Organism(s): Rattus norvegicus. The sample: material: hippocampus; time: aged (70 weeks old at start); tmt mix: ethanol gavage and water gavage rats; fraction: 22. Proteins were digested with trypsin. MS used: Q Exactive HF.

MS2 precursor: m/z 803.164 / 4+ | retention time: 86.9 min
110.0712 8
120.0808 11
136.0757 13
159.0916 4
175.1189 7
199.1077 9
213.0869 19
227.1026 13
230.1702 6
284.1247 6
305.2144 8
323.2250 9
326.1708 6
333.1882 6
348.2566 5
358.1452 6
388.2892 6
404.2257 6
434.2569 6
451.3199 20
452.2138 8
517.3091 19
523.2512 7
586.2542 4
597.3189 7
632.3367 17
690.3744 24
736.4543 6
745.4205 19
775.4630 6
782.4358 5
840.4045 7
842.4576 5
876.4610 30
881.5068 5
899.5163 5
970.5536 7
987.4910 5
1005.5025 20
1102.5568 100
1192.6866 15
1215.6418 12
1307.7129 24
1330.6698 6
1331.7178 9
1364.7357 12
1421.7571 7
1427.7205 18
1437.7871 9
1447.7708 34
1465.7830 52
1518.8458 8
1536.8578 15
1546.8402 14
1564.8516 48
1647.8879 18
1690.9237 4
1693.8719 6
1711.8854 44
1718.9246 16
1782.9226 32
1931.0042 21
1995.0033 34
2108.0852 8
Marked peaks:
| m/z | ion |
|---|---|
| 136.0757 | imm. Y |
| 175.1189 | y1 |
| 199.1077 | int. PE-CO |
| 213.0869 | int. PD |
| 227.1026 | int. PE |
| 284.1247 | int. APD |
| 305.2144 | whole tag |
| 326.1708 | int. PDL |
| 333.1882 | y3 |
| 358.1452 | int. PEM |
| 404.2257 | y4 |
| 434.2569 | b1 |
| 517.3091 | y5 |
| 586.2542 | int. PEMLD |
| 597.3189 | b2 |
| 632.3367 | y6 |
| 745.4205 | y7 |
| 876.4610 | y8 |
| 987.4910 | y9-H2O |
| 1005.5025 | y9 |
| 1102.5568 | y10 |
| 1192.6866 | b4 |
| 1215.6418 | y11 |
| 1307.7129 | b5 |
| 1330.6698 | y12 |
| 1364.7357 | b6 |
| 1427.7205 | y13 |
| 1437.7871 | a7 |
| 1447.7708 | b7-H2O |
| 1465.7830 | b7 |
| 1536.8578 | a8 |
| 1546.8402 | b8-H2O |
| 1564.8516 | b8 |
| 1647.8879 | b9-CH4SO |
| 1693.8719 | b9-H2O |
| 1711.8854 | b9 |
| 1718.9246 | b10-CH4SO |
| 1782.9226 | b10 |
| 1931.0042 | b12-CH4SO |
| 1995.0033 | b12 |
| 2108.0852 | b13 |
Assignment: [TMTpro]-EYYK[TMTpro]N[Deamidated]GTVM[Oxidation]APDLPEMLDLAGTR (98%)
Bonds covered: 20 of 22
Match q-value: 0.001
From protein: Microtubule-associated protein 2 (Map2, P15146)
Residues: 798-820
Species: Rattus norvegicus
Residues whose order the peaks leave open: Y3-K4, G21-T22